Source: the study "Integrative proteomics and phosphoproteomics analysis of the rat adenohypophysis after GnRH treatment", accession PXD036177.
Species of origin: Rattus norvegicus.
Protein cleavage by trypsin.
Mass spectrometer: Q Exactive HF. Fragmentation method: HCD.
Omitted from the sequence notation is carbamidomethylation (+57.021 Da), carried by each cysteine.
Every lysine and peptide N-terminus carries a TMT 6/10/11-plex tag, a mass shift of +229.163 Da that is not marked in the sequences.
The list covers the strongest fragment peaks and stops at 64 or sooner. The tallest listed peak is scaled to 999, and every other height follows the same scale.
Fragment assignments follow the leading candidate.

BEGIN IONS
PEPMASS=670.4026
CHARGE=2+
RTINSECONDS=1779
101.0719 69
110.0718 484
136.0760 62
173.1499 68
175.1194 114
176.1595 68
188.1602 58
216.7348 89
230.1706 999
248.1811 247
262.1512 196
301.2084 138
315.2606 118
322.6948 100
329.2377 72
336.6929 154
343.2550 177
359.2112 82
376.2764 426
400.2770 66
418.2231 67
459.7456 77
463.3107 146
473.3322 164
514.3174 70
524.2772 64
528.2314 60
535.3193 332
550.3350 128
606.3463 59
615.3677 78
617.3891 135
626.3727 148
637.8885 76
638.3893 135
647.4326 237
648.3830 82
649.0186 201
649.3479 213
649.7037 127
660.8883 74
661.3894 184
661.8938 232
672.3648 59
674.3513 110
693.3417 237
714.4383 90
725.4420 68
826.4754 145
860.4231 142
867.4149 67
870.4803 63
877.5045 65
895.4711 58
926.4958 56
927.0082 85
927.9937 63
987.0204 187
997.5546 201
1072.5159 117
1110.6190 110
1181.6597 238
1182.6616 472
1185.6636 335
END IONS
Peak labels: Y immonium 136.0760, whole tag 230.1706, a(1) 315.2606, b(1) 343.2550, y(1) 376.2764, b(2) 400.2770, y(2) 463.3107, b(3) 514.3174, b(4) 615.3677, y(3) 626.3727, precursor-NH3²⁺ 661.8938, b(5) 714.4383, y(4) 725.4420, b(6) 877.5045, y(7) 997.5546
Match: IGNTVYSK (prob. 0.99)
Modifications: only the fixed ones | Measured neutral mass: 1338.791 Da | Order taken from the database: none